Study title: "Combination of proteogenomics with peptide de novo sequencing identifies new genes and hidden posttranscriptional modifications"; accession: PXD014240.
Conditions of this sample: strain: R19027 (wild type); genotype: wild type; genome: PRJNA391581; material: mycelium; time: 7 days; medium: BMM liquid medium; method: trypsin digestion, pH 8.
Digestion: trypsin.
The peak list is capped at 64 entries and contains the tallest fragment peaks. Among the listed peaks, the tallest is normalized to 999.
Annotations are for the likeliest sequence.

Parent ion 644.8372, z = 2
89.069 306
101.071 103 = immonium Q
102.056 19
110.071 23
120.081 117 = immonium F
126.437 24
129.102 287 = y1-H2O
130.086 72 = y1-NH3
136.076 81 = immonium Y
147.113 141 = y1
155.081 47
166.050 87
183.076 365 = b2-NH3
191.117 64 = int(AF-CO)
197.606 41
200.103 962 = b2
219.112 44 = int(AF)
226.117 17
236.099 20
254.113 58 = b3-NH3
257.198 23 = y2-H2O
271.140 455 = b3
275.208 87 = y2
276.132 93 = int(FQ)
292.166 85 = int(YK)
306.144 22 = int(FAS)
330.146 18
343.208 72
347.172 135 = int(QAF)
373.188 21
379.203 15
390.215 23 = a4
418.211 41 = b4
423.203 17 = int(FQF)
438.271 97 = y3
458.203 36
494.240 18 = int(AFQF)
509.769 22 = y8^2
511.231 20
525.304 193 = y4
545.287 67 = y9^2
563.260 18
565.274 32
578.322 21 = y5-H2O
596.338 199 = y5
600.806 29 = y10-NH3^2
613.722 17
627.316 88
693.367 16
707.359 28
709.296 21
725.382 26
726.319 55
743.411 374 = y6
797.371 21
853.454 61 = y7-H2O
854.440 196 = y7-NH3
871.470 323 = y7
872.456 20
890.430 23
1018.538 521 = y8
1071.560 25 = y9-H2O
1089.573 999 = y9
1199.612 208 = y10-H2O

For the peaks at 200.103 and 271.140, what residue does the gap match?
Delta = 71.037; match: alanine (A) (residue mass 71.037).

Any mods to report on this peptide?
No modification to report.

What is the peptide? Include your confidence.
AQAFQFASYKK
Confidence in the match: 99%